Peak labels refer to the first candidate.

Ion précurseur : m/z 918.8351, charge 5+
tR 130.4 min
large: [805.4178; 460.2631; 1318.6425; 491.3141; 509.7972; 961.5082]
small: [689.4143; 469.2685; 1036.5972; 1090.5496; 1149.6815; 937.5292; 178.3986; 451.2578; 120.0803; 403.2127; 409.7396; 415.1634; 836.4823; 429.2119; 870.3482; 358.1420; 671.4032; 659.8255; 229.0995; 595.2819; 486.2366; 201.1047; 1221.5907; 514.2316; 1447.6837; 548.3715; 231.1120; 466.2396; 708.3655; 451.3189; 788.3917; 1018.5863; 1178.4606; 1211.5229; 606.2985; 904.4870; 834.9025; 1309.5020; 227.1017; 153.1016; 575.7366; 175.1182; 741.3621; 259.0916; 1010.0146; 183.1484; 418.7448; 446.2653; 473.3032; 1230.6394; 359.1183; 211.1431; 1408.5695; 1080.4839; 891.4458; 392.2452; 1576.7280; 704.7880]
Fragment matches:
805.4178,y6
1318.6425,y11
491.3141,b2
961.5082,y8
689.4143,b4
1036.5972,b7
1090.5496,y9
1149.6815,b8
937.5292,b6
120.0803,immonium F
403.2127,y6^2+
415.1634,int(PMEG)
836.4823,b5
358.1420,int(EPM)
671.4032,b4-H2O
659.8255,y11^2+
229.0995,int(PM)
595.2819,y4
201.1047,int(PM-CO)
1221.5907,y10
514.2316,int(PMEGV)
1447.6837,y12
466.2396,y3
708.3655,y5
788.3917,y6-NH3
1018.5863,b7-H2O
904.4870,y7
227.1017,int(PE)
175.1182,y1
259.0916,int(EE)
1010.0146,b16-H3PO4^2+
183.1484,int(IP-CO)
473.3032,b2-H2O
359.1183,int(DNE)
211.1431,int(IP)
392.2452,b1
1576.7280,y13
Likeliest peptide: [TMTpro]-SVPTFTVIPEGPRS[Phospho]PS[Phospho]PLMVVDNEEEPMEGVPLEQYR, confident
Chemical formula: C190[13C]7H312N46[15N]2O69P2S2 | Matched intensity: 66% | Bonds covered: 19 of 36 | Source protein: INO80 complex subunit B (INO80B, Q9C086) | Location: 84-120 | Species: Homo sapiens | Stretches of unproven order: P3-T4, P9-E24, Q35-Y36

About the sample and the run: The specimen is from Homo sapiens. Experimental condition: extract: phosphopeptide enrichment (Fe-NTA). Cleavage enzyme: trypsin. Fragment spectra were generated by HCD and measured on Orbitrap Fusion Lumos.